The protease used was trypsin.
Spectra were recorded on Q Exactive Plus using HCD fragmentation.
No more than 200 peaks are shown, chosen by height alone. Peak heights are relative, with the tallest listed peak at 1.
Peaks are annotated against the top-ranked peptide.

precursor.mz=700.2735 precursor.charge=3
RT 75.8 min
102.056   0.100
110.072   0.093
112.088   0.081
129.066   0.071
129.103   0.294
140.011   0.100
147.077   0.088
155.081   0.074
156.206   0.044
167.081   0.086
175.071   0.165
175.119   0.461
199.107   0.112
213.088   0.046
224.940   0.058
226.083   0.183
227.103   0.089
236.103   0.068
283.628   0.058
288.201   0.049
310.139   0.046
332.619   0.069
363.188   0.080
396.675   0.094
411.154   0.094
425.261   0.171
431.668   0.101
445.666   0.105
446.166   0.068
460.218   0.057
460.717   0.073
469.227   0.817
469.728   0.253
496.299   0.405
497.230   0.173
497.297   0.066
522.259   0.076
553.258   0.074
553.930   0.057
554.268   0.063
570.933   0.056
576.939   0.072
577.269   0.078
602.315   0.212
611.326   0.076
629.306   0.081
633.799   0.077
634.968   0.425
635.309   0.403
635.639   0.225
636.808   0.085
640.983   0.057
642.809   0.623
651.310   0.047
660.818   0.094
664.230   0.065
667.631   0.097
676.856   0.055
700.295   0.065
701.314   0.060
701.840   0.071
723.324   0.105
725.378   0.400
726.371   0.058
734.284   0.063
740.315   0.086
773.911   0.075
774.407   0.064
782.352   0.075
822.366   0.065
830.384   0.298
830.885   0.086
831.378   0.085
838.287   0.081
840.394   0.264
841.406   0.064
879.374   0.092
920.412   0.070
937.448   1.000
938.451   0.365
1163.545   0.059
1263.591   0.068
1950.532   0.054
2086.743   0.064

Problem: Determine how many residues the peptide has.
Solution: It contains 17 residues.

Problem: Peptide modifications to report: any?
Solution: Yes. To be listed: phosphorylation on S3, carbamidomethylation on C5 and phosphorylation on T7.

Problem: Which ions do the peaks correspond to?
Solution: 175.119 (y1), 288.201 (y2), 425.261 (y3), 496.299 (y4), 611.326 (y5), 363.188 (y6^2), 840.394 (y7), 937.448 (y8), 469.227 (y8^2), 1163.545 (y10), 879.374 (y14^2), 175.071 (b2), 460.218 (y8-18^2), 460.717 (y8-17^2), 830.384 (y14-98^2), 838.287 (b7-98), 147.077 (a2), 199.107 (internal PE-28), 213.088 (internal PD), 227.103 (internal PE), 102.056 (imm(E)), 110.072 (imm(H)), 112.088 (imm(R-17)), 469.728 (y8^2 iso1), 497.297 (y4 iso1), 830.885 (y14-98^2 iso1), 938.451 (y8 iso1)

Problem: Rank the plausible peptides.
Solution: SSS(+79.97)PC(+57.02)RT(+79.97)PEPDNDAHLR
Certainty: 98%

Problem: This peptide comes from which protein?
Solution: Ubiquitin carboxyl-terminal hydrolase 20 (USP20, Q9Y2K6), residues 371 to 387.

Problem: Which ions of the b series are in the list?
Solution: b2.